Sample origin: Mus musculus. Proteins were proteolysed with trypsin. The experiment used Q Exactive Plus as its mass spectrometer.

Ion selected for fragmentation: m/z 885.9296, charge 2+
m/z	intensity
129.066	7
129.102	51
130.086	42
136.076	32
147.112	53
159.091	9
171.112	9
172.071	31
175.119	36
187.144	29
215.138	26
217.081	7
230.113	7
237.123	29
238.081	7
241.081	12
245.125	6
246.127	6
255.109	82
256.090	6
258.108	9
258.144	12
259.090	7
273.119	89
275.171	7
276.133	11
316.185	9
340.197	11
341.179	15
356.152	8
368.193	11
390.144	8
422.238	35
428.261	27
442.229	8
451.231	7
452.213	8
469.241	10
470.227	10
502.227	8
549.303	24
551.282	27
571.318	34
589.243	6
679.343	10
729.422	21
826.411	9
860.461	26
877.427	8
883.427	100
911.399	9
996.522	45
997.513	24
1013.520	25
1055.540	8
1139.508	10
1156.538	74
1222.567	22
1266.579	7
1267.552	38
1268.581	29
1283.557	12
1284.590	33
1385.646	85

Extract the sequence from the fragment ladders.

Since the precursor at m/z 885.9296 has charge 2+, its neutral mass is 1769.845 Da.

y series read C-terminus first; origin at water plus a proton (19.018):
y1 147.112: +128.094 = K
y2 275.171: +128.059 = Q
y3 422.238: +147.067 = F
y4 551.282: +129.044 = E
y5 679.343: +128.061 = Q
y6 826.411: +147.068 = F
y7 883.427: +57.016 = G
y8 996.522: +113.095 = L/I
y9 1156.538: +160.016 = C(+57.02)
y10 1284.590: +128.052 = Q
y11 1385.646: +101.056 = T
Step from the last y ion to MH+: 385.21 = unidentified residues

b series | from N-terminus | start H+ (1.007):
b2 172.071: +171.064 = a gap (could be G + N, in either order)
b3 273.119: +101.048 = T

b 273.119 plus y 1385.646 differs from the neutral mass plus two protons by 113.09 = L/I

Result: <171.064>TLTQC[Carbamidomethyl]LGFQEFQK, incomplete where a mass is shown. Mass does not tell L from I, so L stands for either.

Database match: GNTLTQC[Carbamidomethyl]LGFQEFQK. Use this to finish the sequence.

GN accounts for the 171.064 gap (calc. 171.064).
Whole peptide: calculated 1769.841 Da, measured 1769.845.

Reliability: 0.99
Explained peaks: 129.102 (y1-H2O); 130.086 (y1-NH3); 147.112 (y1); 171.112 (int LG); 172.071 (b2); 187.144 (int TL-CO); 215.138 (int TL); 230.113 (int TQ); 245.125 (a3); 255.109 (b3-H2O); 256.090 (b3-NH3); 258.108 (int QE); 258.144 (y2-NH3); 273.119 (b3); 275.171 (y2); 276.133 (int FQ); 316.185 (int TLT); 368.193 (b4-H2O); 390.144 (int TQC[Carbamidomethyl]); 422.238 (y3); 469.241 (b5-H2O); 470.227 (b5-NH3); 551.282 (y4); 679.343 (y5); 826.411 (y6); 883.427 (y7); 996.522 (y8); 1139.508 (y9-NH3); 1156.538 (y9); 1266.579 (y10-H2O); 1284.590 (y10); 1385.646 (y11)